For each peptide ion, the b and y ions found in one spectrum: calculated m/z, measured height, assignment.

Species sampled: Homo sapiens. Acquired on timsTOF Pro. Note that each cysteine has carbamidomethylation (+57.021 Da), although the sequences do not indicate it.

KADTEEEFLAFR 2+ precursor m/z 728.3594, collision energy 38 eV
(1040.50 100) <y(8)>
(315.17 87) <b(3)>
(322.19 82) <y(2)>
(782.42 82) <y(6)>
(653.38 74) <y(5)>
(674.30 48) <b(6)>
(506.31 42) <y(4)>
(545.26 29) <b(5)>
(950.41 28) <b(8)>
(911.46 25) <y(7)>
(1256.58 25) <y(10)>
(393.22 24) <y(3)>
(1141.55 13) <y(9)>
(1134.53 12) <b(10)>
(416.21 11) <b(4)>
(1327.62 11) <y(11)>

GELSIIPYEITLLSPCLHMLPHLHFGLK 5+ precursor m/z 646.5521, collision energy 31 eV
(850.45 100) <y(14)++>
(950.51 96) <y(16)++>
(613.36 85) <b(6)>
(464.29 84) <y(4)>
(893.97 77) <y(15)++>
(873.47 72) <b(8)>
(851.49 69) <y(7)>
(721.91 65) <y(12)++>
(387.19 57) <b(4)>
(714.43 56) <y(6)>
(474.77 51) <y(8)++>
(300.16 45) <b(3)>
(601.35 45) <y(5)>
(801.92 35) <y(13)++>
(1002.51 33) <b(9)>
(500.27 16) <b(5)>
(948.54 15) <y(8)>
(1007.05 15) <y(17)++>
(1260.17 15) <y(21)++>
(1057.57 13) <y(18)++>
(1061.63 13) <y(9)>
(1442.81 13) <b(13)>

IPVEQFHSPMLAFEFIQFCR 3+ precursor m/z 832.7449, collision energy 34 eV
(583.79 100) <b(10)++>
(640.33 47) <b(11)++>
(335.15 45) <y(2)>
(887.44 45) <b(15)++>
(362.18 44) <y(5)++>
(482.22 43) <y(3)>
(1081.54 42) <b(18)++>
(675.85 39) <b(12)++>
(435.72 34) <y(6)++>
(813.90 32) <b(14)++>
(851.44 31) <b(7)>
(891.93 29) <y(14)++>
(1146.54 27) <y(8)>
(999.47 23) <y(7)>
(723.36 22) <y(5)>
(610.28 11) <y(4)>
(870.43 10) <y(6)>